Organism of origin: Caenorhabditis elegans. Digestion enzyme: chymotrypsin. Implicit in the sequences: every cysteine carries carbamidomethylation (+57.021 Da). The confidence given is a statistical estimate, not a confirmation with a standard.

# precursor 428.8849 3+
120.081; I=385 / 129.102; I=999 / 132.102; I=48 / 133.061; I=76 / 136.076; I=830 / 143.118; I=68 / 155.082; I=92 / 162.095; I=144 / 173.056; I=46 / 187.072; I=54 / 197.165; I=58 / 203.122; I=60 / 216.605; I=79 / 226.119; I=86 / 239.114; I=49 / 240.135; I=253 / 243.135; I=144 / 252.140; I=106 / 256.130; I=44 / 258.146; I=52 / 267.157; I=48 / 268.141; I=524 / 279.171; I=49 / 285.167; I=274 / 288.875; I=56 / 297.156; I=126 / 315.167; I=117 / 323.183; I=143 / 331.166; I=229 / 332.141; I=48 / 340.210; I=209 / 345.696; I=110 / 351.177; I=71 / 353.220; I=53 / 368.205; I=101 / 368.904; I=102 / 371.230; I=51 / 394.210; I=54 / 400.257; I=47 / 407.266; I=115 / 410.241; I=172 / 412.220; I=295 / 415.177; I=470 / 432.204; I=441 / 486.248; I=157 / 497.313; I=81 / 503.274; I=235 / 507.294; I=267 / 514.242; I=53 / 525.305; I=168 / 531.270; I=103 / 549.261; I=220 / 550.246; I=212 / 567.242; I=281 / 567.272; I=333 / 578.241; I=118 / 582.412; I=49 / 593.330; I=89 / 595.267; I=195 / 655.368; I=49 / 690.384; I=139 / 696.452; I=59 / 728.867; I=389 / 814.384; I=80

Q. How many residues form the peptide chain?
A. Number of residues: 10.

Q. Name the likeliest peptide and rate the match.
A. QRM[Oxidation]YPGEKLF
Confidence in the match: 0.99

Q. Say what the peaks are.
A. 120.081: F immonium, 136.076: Y immonium, 216.605: b3²⁺, 267.157: b2-H2O, 268.141: b2-NH3, 279.171: y2, 285.167: b2, 297.156: int GEK-H2O, 315.167: int GEK, 345.696: y6²⁺, 353.220: int EKL-H2O, 368.205: b3-CH4SO, 371.230: int EKL, 407.266: y3, 412.220: int PGEK, 415.177: b3-NH3, 432.204: b3, 525.305: int PGEKL, 531.270: b4-CH4SO, 567.272: a4, 578.241: b4-NH3, 593.330: y5, 595.267: b4, 690.384: y6, 814.384: b7-CH4SO

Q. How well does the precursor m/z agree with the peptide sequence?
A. Calc. m/z 428.8850, error -0.3 ppm.

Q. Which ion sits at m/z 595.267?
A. m/z 595.267 is identified as b4, representing the first 4 residues (QRMY), charge 1+.